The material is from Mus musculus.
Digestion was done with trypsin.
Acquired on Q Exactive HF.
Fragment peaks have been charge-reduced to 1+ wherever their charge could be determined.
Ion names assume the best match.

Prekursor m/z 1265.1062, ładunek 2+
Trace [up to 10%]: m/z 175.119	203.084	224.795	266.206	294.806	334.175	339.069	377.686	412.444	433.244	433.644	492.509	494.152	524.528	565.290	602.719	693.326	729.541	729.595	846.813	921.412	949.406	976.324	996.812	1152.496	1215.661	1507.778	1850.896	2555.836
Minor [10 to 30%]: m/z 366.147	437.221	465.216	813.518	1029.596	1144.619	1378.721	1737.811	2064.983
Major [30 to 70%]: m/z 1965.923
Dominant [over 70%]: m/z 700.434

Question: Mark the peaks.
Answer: 175.119 is y1 +R, 700.434 is y6, 813.518 is y7 +I, 1029.596 is y9 +TD, 1144.619 is y10 +D, 1215.661 is y11 +A, 1378.721 is y12 +Y, 1737.811 is y15 +DDE, 1850.896 is y16 +L, 1965.923 is y17 +D, 2064.983 is y18 +V, 203.084 is b2 +MA, 366.147 is b3 +Y, 465.216 is b4 +V, 437.221 is a4, 334.175 is int AYV, 433.244 is int AYVV

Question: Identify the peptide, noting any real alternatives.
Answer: MAYVVDLDDEYADTDIPTTLIR, very strong

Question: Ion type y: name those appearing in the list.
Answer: y1, y6, y7, y9, y10, y11, y12, y15, y16, y17 and y18.

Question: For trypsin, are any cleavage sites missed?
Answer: Missed cleavages: none.